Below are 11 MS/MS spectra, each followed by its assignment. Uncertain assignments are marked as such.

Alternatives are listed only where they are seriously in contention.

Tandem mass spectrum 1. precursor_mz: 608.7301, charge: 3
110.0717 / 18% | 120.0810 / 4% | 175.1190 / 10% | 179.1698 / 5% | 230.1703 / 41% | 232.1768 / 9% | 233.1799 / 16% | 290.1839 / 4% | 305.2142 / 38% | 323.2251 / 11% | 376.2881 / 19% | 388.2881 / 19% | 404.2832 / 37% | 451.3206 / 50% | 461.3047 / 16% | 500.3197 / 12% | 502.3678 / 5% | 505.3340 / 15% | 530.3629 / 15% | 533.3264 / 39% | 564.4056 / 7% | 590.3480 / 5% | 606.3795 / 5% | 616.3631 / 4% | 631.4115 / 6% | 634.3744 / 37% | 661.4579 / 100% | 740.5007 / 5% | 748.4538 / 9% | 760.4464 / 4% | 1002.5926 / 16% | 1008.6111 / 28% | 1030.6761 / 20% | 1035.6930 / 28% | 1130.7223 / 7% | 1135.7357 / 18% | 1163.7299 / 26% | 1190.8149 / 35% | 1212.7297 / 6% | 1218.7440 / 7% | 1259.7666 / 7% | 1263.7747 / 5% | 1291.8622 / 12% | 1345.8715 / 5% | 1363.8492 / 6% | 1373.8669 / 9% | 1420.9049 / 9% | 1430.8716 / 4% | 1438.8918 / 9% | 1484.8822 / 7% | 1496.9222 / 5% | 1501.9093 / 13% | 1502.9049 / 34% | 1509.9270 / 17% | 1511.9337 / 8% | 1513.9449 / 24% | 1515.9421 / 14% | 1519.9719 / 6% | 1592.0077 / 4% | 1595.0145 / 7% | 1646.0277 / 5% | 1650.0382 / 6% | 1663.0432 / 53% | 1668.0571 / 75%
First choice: (+304.21)-VETPK(+304.21)PIK(+304.21)
Probability correct: 0.99
Residues whose order the peaks leave open: P4-K5
Matched peaks: 305.2142 [whole tag] | 376.2881 [a1+] | 404.2832 [b1+] | 451.3206 [y1+] | 505.3340 [a2+] | 533.3264 [b2+] | 564.4056 [y2+] | 606.3795 [a3+] | 616.3631 [b3-H2O+] | 631.4115 [internal-TPK(+304.21)] | 634.3744 [b3+] | 661.4579 [y3+] | 740.5007 [internal-PK(+304.21)PI] | 1135.7357 [a5+] | 1163.7299 [b5+] | 1190.8149 [y5+] | 1291.8622 [y6+] | 1345.8715 [a7+] | 1373.8669 [b7+] | 1420.9049 [y7+]

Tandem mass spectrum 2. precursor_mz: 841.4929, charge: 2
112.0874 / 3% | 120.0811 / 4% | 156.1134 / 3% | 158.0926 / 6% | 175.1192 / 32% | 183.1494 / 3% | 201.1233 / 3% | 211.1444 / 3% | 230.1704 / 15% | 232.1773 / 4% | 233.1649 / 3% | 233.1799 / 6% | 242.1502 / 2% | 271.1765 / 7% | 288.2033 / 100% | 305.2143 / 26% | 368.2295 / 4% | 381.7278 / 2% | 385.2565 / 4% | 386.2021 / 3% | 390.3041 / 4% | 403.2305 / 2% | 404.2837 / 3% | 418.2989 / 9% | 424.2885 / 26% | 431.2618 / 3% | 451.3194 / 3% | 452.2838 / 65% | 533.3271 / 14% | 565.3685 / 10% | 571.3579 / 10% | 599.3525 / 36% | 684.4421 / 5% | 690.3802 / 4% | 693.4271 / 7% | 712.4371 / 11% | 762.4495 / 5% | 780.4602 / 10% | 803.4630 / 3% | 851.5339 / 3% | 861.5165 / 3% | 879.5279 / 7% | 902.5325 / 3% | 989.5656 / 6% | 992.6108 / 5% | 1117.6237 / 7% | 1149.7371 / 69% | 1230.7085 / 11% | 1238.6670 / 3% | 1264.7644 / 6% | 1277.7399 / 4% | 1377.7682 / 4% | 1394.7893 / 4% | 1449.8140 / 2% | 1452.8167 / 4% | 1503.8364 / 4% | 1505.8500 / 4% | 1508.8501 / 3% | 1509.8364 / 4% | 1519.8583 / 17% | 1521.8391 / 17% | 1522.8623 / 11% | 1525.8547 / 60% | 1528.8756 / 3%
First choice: (+304.21)-FIQSVLSSIDLR
Probability correct: 0.99
Residues whose order the peaks leave open: S7-I9
Matched peaks: 112.0874 [R-NH3 immonium] | 120.0811 [F immonium] | 158.0926 [y1-NH3+] | 175.1192 [y1+] | 201.1233 [internal-LS] | 242.1502 [internal-IQ] | 271.1765 [y2-NH3+] | 288.2033 [y2+] | 305.2143 [whole tag] | 386.2021 [y3-NH3+] | 403.2305 [y3+] | 424.2885 [a1+] | 452.2838 [b1+] | 565.3685 [b2+] | 690.3802 [y6+] | 693.4271 [b3+] | 762.4495 [b4-H2O+] | 780.4602 [b4+] | 803.4630 [y7+] | 851.5339 [a5+] | 861.5165 [b5-H2O+] | 879.5279 [b5+] | 902.5325 [y8+] | 989.5656 [y9+] | 992.6108 [b6+] | 1117.6237 [y10+] | 1230.7085 [y11+] | 1377.7682 [b10-NH3+] | 1394.7893 [b10+]

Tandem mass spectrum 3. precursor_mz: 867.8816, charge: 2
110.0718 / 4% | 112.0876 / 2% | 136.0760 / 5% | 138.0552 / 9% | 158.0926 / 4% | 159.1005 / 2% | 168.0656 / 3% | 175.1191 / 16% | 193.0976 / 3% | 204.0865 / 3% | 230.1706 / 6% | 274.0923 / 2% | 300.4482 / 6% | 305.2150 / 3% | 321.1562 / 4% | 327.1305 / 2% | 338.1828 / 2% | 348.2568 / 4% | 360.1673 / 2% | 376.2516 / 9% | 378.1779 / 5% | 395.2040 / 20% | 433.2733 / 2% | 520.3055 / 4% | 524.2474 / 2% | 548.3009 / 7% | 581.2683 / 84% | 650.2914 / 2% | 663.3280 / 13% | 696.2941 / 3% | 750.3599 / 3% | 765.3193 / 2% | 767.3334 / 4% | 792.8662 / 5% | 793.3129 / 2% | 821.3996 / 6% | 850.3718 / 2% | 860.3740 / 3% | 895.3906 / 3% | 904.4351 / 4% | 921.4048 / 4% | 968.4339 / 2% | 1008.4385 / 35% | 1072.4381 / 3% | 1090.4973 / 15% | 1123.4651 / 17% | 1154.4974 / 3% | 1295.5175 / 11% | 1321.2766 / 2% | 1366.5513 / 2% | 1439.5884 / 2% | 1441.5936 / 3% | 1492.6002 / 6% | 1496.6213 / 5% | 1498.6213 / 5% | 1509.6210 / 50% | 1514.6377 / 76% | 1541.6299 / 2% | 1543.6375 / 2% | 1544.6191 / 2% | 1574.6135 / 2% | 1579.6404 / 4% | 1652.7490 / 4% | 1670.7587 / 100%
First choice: (+304.21)-AGN(+0.98)DSAM(+15.99)ADGEGYR
Probability correct: 0.99
Residues whose order the peaks leave open: none
Matched peaks: 112.0876 [R-NH3 immonium] | 136.0760 [Y immonium] | 158.0926 [y1-NH3+] | 175.1191 [y1+] | 305.2150 [whole tag] | 321.1562 [y2-NH3+] | 338.1828 [y2+] | 348.2568 [a1+] | 376.2516 [b1+] | 378.1779 [y3-NH3+] | 395.2040 [y3+] | 433.2733 [b2+] | 520.3055 [a3+] | 524.2474 [y4+] | 548.3009 [b3+] | 581.2683 [y5+] | 663.3280 [b4+] | 696.2941 [y6+] | 750.3599 [b5+] | 767.3334 [y7+] | 821.3996 [b6+] | 850.3718 [y8-CH4SO+] | 904.4351 [b7-CH4SO+] | 921.4048 [y9-CH4SO+] | 968.4339 [b7+] | 1008.4385 [y10-CH4SO+] | 1072.4381 [y10+] | 1090.4973 [b9-CH4SO+] | 1123.4651 [y11-CH4SO+] | 1154.4974 [b9+] | 1295.5175 [y13-CH4SO+]

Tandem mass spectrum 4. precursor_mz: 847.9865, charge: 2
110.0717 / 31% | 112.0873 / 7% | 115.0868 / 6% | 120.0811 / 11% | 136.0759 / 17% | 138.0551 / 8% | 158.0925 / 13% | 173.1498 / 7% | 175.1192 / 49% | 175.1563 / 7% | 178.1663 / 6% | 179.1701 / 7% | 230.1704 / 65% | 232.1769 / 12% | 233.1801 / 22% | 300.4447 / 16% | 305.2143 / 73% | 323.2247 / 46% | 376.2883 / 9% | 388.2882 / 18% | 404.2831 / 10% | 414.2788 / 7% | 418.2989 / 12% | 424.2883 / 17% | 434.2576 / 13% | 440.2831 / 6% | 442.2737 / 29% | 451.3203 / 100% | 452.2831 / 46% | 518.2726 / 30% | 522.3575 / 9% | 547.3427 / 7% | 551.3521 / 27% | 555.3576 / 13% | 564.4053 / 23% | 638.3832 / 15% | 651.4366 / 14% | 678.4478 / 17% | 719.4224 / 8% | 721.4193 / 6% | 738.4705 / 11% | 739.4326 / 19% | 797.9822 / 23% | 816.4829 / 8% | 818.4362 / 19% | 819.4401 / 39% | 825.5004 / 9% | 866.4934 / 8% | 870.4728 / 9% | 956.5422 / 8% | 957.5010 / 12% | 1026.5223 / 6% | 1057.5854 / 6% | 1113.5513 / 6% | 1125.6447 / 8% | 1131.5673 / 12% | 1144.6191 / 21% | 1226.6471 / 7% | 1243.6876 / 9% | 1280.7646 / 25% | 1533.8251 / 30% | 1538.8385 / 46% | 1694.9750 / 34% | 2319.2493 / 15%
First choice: (+304.21)-FVSTMSSSIK(+304.21)
Probability correct: 0.99
Residues whose order the peaks leave open: none
Matched peaks: 120.0811 [F immonium] | 305.2143 [whole tag] | 424.2883 [a1+] | 451.3203 [y1+] | 452.2831 [b1+] | 551.3521 [b2+] | 564.4053 [y2+] | 638.3832 [b3+] | 651.4366 [y3+] | 721.4193 [b4-H2O+] | 738.4705 [y4+] | 739.4326 [b4+] | 825.5004 [y5+] | 870.4728 [b5+] | 956.5422 [y6+] | 957.5010 [b6+] | 1026.5223 [b7-H2O+] | 1057.5854 [y7+] | 1113.5513 [b8-H2O+] | 1131.5673 [b8+] | 1144.6191 [y8+] | 1226.6471 [b9-H2O+] | 1243.6876 [y9+] | 1694.9750 [precursor+]

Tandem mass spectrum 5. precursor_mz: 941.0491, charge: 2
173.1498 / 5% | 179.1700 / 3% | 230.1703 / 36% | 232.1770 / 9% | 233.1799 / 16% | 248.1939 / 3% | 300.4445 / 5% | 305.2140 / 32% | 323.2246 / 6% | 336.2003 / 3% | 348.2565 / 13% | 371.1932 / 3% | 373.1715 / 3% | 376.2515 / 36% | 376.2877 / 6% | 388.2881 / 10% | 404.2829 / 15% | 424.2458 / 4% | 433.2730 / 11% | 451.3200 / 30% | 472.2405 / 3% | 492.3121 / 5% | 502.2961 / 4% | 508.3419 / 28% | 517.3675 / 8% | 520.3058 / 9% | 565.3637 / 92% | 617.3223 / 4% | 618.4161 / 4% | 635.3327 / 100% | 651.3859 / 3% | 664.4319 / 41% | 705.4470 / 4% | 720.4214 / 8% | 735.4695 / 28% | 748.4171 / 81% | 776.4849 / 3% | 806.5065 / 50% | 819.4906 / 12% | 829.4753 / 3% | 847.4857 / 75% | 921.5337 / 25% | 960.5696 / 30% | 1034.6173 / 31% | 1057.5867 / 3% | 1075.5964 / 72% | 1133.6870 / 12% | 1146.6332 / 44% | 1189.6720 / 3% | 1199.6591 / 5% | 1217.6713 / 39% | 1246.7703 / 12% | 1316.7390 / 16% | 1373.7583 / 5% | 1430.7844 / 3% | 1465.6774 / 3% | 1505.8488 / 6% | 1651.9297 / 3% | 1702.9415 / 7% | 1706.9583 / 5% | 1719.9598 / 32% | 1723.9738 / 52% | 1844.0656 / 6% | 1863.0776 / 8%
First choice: (+304.21)-AGSDLVLDAAVGGK(+304.21)
Probability correct: 0.99
Residues whose order the peaks leave open: none
Matched peaks: 305.2140 [whole tag] | 348.2565 [a1+] | 371.1932 [internal-LDAA] | 373.1715 [internal-GSDL] | 376.2515 [b1+] | 433.2730 [b2+] | 451.3200 [y1+] | 492.3121 [a3+] | 502.2961 [b3-H2O+] | 508.3419 [y2+] | 520.3058 [b3+] | 565.3637 [y3+] | 617.3223 [b4-H2O+] | 635.3327 [b4+] | 664.4319 [y4+] | 720.4214 [a5+] | 735.4695 [y5+] | 748.4171 [b5+] | 806.5065 [y6+] | 819.4906 [a6+] | 829.4753 [b6-H2O+] | 847.4857 [b6+] | 921.5337 [y7+] | 960.5696 [b7+] | 1034.6173 [y8+] | 1057.5867 [b8-H2O+] | 1075.5964 [b8+] | 1133.6870 [y9+] | 1146.6332 [b9+] | 1189.6720 [a10+] | 1199.6591 [b10-H2O+] | 1217.6713 [b10+] | 1246.7703 [y10+] | 1316.7390 [b11+] | 1373.7583 [b12+] | 1430.7844 [b13+] | 1505.8488 [y13+]

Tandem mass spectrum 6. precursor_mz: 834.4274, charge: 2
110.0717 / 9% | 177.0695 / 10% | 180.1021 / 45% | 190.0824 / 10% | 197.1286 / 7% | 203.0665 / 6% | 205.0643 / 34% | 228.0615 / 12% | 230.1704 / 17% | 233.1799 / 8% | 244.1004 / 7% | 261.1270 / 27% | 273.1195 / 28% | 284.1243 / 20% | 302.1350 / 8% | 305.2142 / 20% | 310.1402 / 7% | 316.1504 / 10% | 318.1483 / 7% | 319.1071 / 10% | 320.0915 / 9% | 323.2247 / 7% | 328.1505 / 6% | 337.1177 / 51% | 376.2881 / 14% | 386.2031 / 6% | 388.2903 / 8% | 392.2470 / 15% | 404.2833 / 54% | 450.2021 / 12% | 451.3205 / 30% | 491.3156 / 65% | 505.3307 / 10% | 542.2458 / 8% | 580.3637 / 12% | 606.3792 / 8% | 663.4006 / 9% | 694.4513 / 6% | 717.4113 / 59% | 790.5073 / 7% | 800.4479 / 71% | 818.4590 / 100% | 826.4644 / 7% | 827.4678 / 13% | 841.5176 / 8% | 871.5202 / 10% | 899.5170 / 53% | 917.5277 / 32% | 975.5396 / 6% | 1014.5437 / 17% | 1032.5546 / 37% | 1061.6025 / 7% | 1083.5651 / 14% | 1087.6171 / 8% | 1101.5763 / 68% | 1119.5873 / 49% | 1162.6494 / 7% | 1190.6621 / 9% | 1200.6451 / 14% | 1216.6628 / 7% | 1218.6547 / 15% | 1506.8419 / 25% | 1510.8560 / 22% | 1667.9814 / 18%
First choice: (+304.21)-VSPETVDSVIM(+15.99)GN
Probability correct: 0.99
Residues whose order the peaks leave open: P3-E4, G12-N13
Matched peaks: 177.0695 [internal-M(+15.99)G-CO] | 190.0824 [y2+] | 203.0665 [internal-DS] | 205.0643 [internal-M(+15.99)G] | 261.1270 [internal-IM(+15.99)] | 273.1195 [y3-CH4SO+] | 284.1243 [internal-VDS-H2O] | 302.1350 [internal-VDS] | 305.2142 [whole tag] | 310.1402 [internal-PET-H2O] | 316.1504 [internal-TVD] | 318.1483 [internal-IM(+15.99)G] | 319.1071 [y3-H2O+] | 320.0915 [y3-NH3+] | 328.1505 [internal-PET] | 337.1177 [y3+] | 376.2881 [a1+] | 386.2031 [y4-CH4SO+] | 404.2833 [b1+] | 450.2021 [y4+] | 491.3156 [b2+] | 542.2458 [internal-PETVD] | 717.4113 [b4+] | 800.4479 [b5-H2O+] | 818.4590 [b5+] | 899.5170 [b6-H2O+] | 917.5277 [b6+] | 1014.5437 [b7-H2O+] | 1032.5546 [b7+] | 1101.5763 [b8-H2O+] | 1119.5873 [b8+] | 1190.6621 [a9+] | 1200.6451 [b9-H2O+] | 1218.6547 [b9+]

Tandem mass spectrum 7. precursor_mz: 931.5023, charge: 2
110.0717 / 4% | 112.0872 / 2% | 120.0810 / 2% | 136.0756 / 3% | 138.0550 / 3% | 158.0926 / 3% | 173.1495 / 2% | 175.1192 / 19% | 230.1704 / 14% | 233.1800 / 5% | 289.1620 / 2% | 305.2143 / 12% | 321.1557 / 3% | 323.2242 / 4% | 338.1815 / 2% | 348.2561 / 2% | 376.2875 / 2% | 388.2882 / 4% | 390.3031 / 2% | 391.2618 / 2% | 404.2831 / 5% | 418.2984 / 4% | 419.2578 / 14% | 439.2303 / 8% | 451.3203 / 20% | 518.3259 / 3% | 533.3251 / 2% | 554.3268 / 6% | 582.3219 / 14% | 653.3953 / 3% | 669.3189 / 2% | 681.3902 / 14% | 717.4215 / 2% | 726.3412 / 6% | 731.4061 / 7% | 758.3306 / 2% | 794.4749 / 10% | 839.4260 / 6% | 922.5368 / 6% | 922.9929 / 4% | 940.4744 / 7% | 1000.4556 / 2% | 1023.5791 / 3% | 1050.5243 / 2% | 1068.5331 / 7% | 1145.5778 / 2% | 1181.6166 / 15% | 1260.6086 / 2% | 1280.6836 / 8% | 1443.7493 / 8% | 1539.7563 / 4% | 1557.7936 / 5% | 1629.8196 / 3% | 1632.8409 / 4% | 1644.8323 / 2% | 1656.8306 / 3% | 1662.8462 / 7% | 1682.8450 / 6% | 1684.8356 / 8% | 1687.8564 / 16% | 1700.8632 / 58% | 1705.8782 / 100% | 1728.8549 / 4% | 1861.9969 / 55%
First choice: (+304.21)-NYVLQTLGTETYR
Probability correct: 0.90
Residues whose order the peaks leave open: T9-E10
Matched peaks: 112.0872 [R-NH3 immonium] | 136.0756 [Y immonium] | 158.0926 [y1-NH3+] | 175.1192 [y1+] | 305.2143 [whole tag] | 321.1557 [y2-NH3+] | 338.1815 [y2+] | 391.2618 [a1+] | 419.2578 [b1+] | 439.2303 [y3+] | 554.3268 [a2+] | 582.3219 [b2+] | 653.3953 [a3+] | 669.3189 [y5+] | 681.3902 [b3+] | 726.3412 [y6+] | 794.4749 [b4+] | 839.4260 [y7+] | 922.5368 [b5+] | 922.9929 [precursor-NH3++] | 940.4744 [y8+] | 1023.5791 [b6+] | 1050.5243 [y9-H2O+] | 1068.5331 [y9+] | 1181.6166 [y10+] | 1280.6836 [y11+] | 1443.7493 [y12+] | 1861.9969 [precursor+]

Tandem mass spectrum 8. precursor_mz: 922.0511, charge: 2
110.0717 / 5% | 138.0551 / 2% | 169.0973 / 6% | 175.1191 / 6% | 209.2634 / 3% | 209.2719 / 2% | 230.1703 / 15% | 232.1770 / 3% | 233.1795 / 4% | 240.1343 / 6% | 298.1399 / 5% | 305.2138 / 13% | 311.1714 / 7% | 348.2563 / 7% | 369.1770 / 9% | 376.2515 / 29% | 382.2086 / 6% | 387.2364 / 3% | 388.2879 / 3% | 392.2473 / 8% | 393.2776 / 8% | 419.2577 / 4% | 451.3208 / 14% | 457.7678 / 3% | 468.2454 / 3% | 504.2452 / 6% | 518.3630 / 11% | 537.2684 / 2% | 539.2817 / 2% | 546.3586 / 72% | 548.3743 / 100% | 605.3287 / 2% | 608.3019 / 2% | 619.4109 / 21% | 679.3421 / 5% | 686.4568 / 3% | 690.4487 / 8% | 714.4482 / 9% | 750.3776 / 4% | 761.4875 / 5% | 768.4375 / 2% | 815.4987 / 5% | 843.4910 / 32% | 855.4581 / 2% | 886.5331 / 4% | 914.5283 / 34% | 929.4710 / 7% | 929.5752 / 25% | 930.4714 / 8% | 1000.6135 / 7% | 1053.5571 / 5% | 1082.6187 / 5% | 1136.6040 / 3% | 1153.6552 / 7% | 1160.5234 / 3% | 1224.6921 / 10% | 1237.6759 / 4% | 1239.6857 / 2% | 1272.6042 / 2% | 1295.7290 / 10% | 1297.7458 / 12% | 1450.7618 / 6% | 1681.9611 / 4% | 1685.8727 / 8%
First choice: (+304.21)-AK(+42.01)PAEAPAAAAPK(+304.21)
Probability correct: 0.90
Residues whose order the peaks leave open: P3-A4, P7-A8
Matched peaks: 169.0973 [internal-PA] | 240.1343 [internal-APA] | 298.1399 [internal-PAE] | 305.2138 [whole tag] | 311.1714 [internal-APAA] | 348.2563 [a1+] | 369.1770 [internal-PAEA] | 376.2515 [b1+] | 382.2086 [internal-PAAAA] | 451.3208 [y1+] | 457.7678 [b6++] | 468.2454 [internal-K(+42.01)PAE] | 518.3630 [a2+] | 537.2684 [internal-PAEAPA] | 546.3586 [b2+] | 548.3743 [y2+] | 619.4109 [y3+] | 686.4568 [a4+] | 690.4487 [y4+] | 714.4482 [b4+] | 761.4875 [y5+] | 815.4987 [y6-NH3+] | 843.4910 [b5+] | 886.5331 [a6+] | 914.5283 [b6+] | 929.5752 [y7+] | 1000.6135 [y8+] | 1082.6187 [b8+] | 1153.6552 [b9+] | 1224.6921 [b10+] | 1295.7290 [b11+] | 1297.7458 [y11+]

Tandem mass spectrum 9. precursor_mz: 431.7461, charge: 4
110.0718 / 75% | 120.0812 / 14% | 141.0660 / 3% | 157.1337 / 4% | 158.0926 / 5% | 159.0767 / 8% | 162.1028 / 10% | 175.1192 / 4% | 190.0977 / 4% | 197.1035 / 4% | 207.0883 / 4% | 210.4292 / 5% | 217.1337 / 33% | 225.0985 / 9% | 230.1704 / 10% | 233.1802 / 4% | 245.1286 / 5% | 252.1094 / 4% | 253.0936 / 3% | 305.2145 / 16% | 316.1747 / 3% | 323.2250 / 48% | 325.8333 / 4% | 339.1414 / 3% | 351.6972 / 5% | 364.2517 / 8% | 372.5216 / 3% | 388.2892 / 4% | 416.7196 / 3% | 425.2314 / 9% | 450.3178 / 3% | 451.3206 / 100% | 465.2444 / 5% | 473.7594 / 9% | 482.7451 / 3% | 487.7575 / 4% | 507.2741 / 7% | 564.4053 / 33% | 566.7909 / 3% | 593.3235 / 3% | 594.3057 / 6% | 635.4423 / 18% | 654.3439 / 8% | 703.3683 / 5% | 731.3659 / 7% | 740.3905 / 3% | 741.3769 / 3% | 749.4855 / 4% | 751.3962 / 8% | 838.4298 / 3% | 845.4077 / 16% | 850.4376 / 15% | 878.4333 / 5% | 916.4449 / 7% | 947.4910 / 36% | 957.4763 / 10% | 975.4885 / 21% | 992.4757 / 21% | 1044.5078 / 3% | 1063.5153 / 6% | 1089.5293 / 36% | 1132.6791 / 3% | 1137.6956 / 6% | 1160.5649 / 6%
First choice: (+304.21)-PFSN(+0.98)SHNALK(+304.21)
Probability correct: 0.35
Matched peaks: 110.0718 [H immonium] | 120.0812 [F immonium] | 197.1035 [internal-SH-CO] | 207.0883 [internal-SH-H2O] | 225.0985 [internal-SH] | 252.1094 [internal-HN] | 305.2145 [whole tag] | 339.1414 [internal-SHN] | 451.3206 [y1+] | 564.4053 [y2+] | 635.4423 [y3+] | 749.4855 [y4+] | 751.3962 [b4+] | 838.4298 [b5+] | 947.4910 [a6+] | 957.4763 [b6-H2O+] | 975.4885 [b6+] | 1089.5293 [b7+] | 1160.5649 [b8+]

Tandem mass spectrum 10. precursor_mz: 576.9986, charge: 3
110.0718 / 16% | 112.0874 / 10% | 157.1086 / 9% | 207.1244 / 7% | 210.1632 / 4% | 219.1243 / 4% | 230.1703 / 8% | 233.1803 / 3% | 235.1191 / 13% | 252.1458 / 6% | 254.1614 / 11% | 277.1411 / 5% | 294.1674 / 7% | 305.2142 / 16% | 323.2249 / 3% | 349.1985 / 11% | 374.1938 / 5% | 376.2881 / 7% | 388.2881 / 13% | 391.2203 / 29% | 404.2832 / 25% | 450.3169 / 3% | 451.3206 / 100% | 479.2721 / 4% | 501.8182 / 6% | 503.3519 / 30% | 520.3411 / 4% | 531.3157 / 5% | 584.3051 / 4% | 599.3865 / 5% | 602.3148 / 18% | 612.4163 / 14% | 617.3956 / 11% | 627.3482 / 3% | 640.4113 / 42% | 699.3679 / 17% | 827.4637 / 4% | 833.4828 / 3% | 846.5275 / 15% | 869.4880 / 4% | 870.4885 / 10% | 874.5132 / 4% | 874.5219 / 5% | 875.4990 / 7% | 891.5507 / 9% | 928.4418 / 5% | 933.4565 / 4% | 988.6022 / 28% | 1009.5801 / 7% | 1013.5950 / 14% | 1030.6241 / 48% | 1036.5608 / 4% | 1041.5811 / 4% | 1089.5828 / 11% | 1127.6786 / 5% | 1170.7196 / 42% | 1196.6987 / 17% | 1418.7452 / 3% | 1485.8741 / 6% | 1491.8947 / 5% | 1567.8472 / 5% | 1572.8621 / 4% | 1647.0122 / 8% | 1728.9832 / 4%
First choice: (+304.21)-VVHPHRPC(+47.98)K(+304.21)
Probability correct: 0.90
Residues whose order the peaks leave open: P4-H5
Matched peaks: 110.0718 [H immonium] | 112.0874 [R-NH3 immonium] | 207.1244 [internal-HP-CO] | 235.1191 [internal-HP] | 254.1614 [internal-RP] | 294.1674 [internal-HR] | 305.2142 [whole tag] | 376.2881 [a1+] | 391.2203 [internal-PHR] | 404.2832 [b1+] | 451.3206 [y1+] | 503.3519 [b2+] | 584.3051 [y2-H2O+] | 602.3148 [y2+] | 612.4163 [a3+] | 640.4113 [b3+] | 699.3679 [y3+] | 846.5275 [a5+] | 874.5219 [b5+] | 1013.5950 [b6-NH3+] | 1030.6241 [b6+] | 1089.5828 [y6+] | 1127.6786 [b7+] | 1728.9832 [precursor+]

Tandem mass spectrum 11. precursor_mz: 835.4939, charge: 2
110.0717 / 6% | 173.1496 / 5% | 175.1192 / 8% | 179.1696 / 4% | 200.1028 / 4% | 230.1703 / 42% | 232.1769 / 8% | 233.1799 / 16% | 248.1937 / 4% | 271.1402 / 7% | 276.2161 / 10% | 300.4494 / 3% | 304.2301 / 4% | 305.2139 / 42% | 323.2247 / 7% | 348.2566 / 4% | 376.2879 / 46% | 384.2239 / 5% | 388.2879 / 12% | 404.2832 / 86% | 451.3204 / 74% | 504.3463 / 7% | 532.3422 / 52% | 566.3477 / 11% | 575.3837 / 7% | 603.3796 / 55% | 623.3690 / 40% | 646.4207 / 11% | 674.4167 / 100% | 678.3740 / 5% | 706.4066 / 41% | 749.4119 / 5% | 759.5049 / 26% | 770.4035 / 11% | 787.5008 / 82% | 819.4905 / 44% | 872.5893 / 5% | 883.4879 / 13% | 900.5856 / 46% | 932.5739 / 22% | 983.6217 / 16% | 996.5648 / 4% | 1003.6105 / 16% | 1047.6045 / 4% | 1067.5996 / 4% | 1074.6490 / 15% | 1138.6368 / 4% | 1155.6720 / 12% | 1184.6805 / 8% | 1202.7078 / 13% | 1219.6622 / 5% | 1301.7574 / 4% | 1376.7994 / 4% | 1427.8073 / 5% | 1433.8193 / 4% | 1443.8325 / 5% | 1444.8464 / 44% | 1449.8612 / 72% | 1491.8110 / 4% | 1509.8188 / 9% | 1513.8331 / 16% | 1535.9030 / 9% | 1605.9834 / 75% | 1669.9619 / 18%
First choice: (+304.21)-VQAAILM(+15.99)GDK(+304.21)
Probability correct: 0.99
Residues whose order the peaks leave open: none
Matched peaks: 200.1028 [internal-QA] | 271.1402 [internal-QAA] | 305.2139 [whole tag] | 376.2879 [a1+] | 384.2239 [internal-QAAI] | 404.2832 [b1+] | 451.3204 [y1+] | 504.3463 [a2+] | 532.3422 [b2+] | 566.3477 [y2+] | 575.3837 [a3+] | 603.3796 [b3+] | 623.3690 [y3+] | 646.4207 [a4+] | 674.4167 [b4+] | 706.4066 [y4-CH4SO+] | 759.5049 [a5+] | 770.4035 [y4+] | 787.5008 [b5+] | 819.4905 [y5-CH4SO+] | 872.5893 [a6+] | 883.4879 [y5+] | 900.5856 [b6+] | 932.5739 [y6-CH4SO+] | 983.6217 [b7-CH4SO+] | 996.5648 [y6+] | 1003.6105 [y7-CH4SO+] | 1074.6490 [y8-CH4SO+] | 1138.6368 [y8+] | 1155.6720 [b9-CH4SO+] | 1202.7078 [y9-CH4SO+] | 1219.6622 [b9+]

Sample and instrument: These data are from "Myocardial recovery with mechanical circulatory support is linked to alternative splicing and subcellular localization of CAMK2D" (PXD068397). Species sampled: Homo sapiens. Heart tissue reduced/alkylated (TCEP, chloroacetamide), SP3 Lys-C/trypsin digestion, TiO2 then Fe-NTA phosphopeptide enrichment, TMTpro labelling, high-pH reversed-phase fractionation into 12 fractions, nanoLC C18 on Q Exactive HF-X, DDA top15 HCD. Enzymatic digestion was performed using trypsin. Spectra from Q Exactive HF-X. Note that fragments of known charge are reported as if singly charged.